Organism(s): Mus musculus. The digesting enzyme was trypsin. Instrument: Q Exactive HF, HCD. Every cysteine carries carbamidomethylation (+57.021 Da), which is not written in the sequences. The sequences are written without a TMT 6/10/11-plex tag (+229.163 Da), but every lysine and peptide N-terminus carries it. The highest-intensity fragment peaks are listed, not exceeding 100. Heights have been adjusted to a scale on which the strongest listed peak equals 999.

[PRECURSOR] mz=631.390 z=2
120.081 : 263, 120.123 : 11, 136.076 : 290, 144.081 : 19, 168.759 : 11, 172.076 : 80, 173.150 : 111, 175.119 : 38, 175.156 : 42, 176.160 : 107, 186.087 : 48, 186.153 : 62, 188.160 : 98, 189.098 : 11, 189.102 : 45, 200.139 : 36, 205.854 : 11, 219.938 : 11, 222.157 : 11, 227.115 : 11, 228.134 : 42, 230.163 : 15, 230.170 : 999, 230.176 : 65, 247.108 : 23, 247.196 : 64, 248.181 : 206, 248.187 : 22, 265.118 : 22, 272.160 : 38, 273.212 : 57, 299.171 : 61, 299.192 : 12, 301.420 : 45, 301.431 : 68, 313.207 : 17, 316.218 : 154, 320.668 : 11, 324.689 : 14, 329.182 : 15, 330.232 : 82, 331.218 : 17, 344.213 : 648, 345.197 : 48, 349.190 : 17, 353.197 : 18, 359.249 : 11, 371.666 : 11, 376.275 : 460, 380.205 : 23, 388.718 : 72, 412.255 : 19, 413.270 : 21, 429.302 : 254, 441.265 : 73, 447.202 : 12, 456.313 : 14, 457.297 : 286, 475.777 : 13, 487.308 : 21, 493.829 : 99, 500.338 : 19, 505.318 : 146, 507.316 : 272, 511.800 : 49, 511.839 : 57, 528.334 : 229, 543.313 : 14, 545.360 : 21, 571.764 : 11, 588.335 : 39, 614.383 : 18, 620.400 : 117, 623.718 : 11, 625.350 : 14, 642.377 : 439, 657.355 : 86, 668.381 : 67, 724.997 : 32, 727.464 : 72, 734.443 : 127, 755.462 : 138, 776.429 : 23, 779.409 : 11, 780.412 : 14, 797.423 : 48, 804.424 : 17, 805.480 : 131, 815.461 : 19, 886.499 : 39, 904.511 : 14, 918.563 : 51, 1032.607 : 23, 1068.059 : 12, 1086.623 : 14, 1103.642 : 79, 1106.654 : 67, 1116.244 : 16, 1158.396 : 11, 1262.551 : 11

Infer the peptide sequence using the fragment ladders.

The precursor ion (m/z 631.390, charge 2+) has a neutral mass of 1260.765 Da.

y-ion series, C-terminus onward, starting at 19.018 (water plus a proton):
y1 376.275: +357.257 = K(+229.16)
y2 507.316: +131.041 = M
y3 620.400: +113.084 = L/I
y4 734.443: +114.043 = N
y5 805.480: +71.037 = A
y6 918.563: +113.083 = L/I
Mass difference, last y ion to MH+: 343.21 = N with the terminal +229.16

b ladder (N-terminus first), start = proton (1.007):
b1 344.213: +343.206 = N with the terminal +229.16
b2 457.297: +113.084 = L/I
b3 528.334: +71.037 = A
b4 642.377: +114.043 = N
b5 755.462: +113.085 = L/I
b6 886.499: +131.037 = M
How far from the last b ion to MH+ minus water? 357.26 = K(+229.16)

The peptide in the match is NIANIMK, at 1260.763 Da by calculation. Caveat: nothing in these steps tells L from I.

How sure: near certain, 99%
Peak annotations: tag ion at 230.170 | b1 at 344.213 | y1 at 376.275 | b4 at 642.377 | b2 at 457.297 | y2 at 507.316 | a2 at 429.302 | b3 at 528.334 | a1 at 316.218 | b5 at 755.462 | y5 at 805.480 | y4 at 734.443 | y3 at 620.400 | a5 at 727.464 | internal IAN at 299.171 | y6 at 918.563 | internal AN at 186.087 | internal NI at 228.134 | b6 at 886.499 | internal NI-CO at 200.139 | a3 at 500.338 | internal IANI at 412.255 | a4 at 614.383 | b4-NH3 at 625.350 | y1-NH3 at 359.249